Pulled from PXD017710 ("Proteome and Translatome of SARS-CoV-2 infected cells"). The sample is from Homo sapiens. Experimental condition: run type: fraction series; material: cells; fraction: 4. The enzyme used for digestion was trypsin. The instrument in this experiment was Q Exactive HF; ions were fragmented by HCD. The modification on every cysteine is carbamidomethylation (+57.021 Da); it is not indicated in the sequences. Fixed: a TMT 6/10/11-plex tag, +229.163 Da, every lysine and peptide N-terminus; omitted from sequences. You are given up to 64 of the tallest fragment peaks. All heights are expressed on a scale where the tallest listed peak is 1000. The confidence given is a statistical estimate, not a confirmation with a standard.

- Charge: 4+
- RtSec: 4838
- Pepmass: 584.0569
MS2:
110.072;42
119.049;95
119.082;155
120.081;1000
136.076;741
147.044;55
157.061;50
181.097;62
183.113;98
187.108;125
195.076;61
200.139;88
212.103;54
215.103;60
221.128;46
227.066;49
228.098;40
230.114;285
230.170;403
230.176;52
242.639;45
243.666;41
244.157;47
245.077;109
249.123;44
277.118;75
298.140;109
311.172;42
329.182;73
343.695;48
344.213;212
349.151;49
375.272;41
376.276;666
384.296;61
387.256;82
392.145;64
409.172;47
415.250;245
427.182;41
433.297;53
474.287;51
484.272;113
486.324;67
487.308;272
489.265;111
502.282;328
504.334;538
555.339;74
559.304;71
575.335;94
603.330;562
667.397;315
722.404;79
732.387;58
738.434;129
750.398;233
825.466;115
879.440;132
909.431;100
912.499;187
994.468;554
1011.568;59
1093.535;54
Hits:
1. NASTFEDVTQVSSAYQK: 99%
PTMs: only the fixed ones | Mass error: +1.4 ppm | Bond coverage: 15 of 16 | Protein's organism: Homo sapiens | Neutral mass: 2332.198 Da
Ion assignments: 120.081 is imm. F | 136.076 is imm. Y | 187.108 is internal VS | 212.103 is internal TQ-H2O | 215.103 is internal DV | 221.128 is internal TF-CO | 227.066 is internal ED-H2O | 230.114 is internal TQ | 230.170 is intact tag | 244.157 is y(2)-NH3++ | 245.077 is internal ED | 249.123 is internal TF | 277.118 is internal FE | 311.172 is internal VTQ-H2O | 329.182 is internal VTQ | 344.213 is b(1) | 376.276 is y(1) | 387.256 is a(2) | 392.145 is internal FED | 409.172 is internal SSAY | 415.250 is b(2) | 474.287 is a(3) | 484.272 is b(3)-H2O | 486.324 is y(2)-H2O | 487.308 is y(2)-NH3 | 502.282 is b(3) | 504.334 is y(2) | 575.335 is a(4) | 603.330 is b(4) | 667.397 is y(3) | 722.404 is a(5) | 732.387 is b(5)-H2O | 738.434 is y(4) | 750.398 is b(5) | 825.466 is y(5) | 879.440 is b(6) | 912.499 is y(6) | 994.468 is b(7) | 1011.568 is y(7) | 1093.535 is b(8)